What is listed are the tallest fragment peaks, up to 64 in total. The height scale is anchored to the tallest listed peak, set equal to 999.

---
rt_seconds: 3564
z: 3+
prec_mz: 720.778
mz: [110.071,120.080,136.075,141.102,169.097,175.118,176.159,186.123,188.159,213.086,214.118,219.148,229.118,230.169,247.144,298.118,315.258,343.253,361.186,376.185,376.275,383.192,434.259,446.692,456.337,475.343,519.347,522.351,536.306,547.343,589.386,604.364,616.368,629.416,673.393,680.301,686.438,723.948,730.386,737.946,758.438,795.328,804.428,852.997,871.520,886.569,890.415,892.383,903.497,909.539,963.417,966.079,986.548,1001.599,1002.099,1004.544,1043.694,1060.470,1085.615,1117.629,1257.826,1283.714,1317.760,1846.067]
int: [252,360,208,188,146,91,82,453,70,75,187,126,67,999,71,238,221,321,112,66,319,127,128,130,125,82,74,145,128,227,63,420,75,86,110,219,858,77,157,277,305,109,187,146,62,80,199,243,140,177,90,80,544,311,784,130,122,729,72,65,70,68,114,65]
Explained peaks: 230.169: tag ion, 315.258: a(1)+, 343.253: b(1)+, 376.275: y(1)+, 456.337: b(2)+, 475.343: y(2)+, 522.351: y(5)++, 589.386: y(3)+, 616.368: b(3)+, 629.416: y(7)++, 673.393: b(4)+, 686.438: y(4)+, 737.946: b(9)++, 804.428: b(5)+, 852.997: y(11)++, 903.497: b(6)+, 909.539: y(12)++, 1004.544: b(7)+, 1043.694: y(5)+, 1117.629: b(8)+, 1257.826: y(7)+
Best candidate: [TMT6plex]-ILC[Carbamidomethyl]GMVTIK[TMT6plex]PNVK[TMT6plex]
Reliability: almost certain
Molecular formula: C89[13C]12H177N20[15N]3O23S2
Monoisotopic mass: 2159.3143 Da
Share of listed intensity explained: 36%
Bond coverage: 12 of 12
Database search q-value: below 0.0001

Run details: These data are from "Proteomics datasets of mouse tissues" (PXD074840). Sample organism: Mus musculus. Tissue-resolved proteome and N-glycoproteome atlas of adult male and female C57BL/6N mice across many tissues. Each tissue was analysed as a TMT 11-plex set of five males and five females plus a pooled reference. Conditions of this sample: strain: C57BL/6N; sex: male and female mixed in TMT set. The digestion used trypsin. Setup: Orbitrap Exploris 240, HCD.